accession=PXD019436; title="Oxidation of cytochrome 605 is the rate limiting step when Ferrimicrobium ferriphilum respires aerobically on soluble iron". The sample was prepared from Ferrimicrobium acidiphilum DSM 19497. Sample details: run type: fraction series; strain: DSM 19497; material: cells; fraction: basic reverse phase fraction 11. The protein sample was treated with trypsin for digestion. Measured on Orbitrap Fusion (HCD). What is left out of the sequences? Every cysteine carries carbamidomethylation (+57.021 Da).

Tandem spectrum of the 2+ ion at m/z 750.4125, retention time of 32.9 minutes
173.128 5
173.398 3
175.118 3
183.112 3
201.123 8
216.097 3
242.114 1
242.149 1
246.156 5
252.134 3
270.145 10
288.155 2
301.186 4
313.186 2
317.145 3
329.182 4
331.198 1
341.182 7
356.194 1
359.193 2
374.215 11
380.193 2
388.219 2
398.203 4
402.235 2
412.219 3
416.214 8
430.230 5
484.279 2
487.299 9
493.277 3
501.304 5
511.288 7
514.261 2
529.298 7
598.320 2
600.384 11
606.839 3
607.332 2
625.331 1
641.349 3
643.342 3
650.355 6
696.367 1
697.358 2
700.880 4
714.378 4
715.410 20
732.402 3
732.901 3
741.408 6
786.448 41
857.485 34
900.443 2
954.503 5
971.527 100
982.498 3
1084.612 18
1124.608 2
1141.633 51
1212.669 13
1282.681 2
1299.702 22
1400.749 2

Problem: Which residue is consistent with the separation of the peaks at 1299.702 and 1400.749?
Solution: Taking the difference yields 101.047, in agreement with threonine (T), residue mass 101.048.

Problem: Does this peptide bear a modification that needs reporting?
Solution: No, none to report.

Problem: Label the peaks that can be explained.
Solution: 175.118 = y1, 246.156 = y2, 374.215 = y3, 487.299 = y4, 600.384 = y5, 715.410 = y6, 786.448 = y7, 857.485 = y8, 971.527 = y9, 1084.612 = y10, 1141.633 = y11, 1212.669 = y12, 606.839 = y12 2+, 1299.702 = y13, 650.355 = y13 2+, 1400.749 = y14, 700.880 = y14 2+, 201.123 = b2, 288.155 = b3, 359.193 = b4, 416.214 = b5, 529.298 = b6, 643.342 = b7, 714.378 = b8, 900.443 = b10, 954.503 = y9-NH3, 1124.608 = y11-NH3, 598.320 = y12-NH3 2+, 1282.681 = y13-NH3, 641.349 = y13-H2O 2+, 183.112 = b2-H2O, 270.145 = b3-H2O, 341.182 = b4-H2O, 398.203 = b5-H2O, 511.288 = b6-H2O, 625.331 = b7-H2O, 696.367 = b8-H2O, 697.358 = b8-NH3, 173.128 = a2, 331.198 = a4, 388.219 = a5, 501.304 = a6, 741.408 = prec-H2O 2+, 216.097 = internal-SAG, 242.149 = internal-LQ, 313.186 = internal-LQA, 317.145 = internal-TSAG, 329.182 = internal-SAGI, 356.194 = internal-AGIN

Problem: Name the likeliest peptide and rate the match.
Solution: VTSAGINAADLLQAR (99%)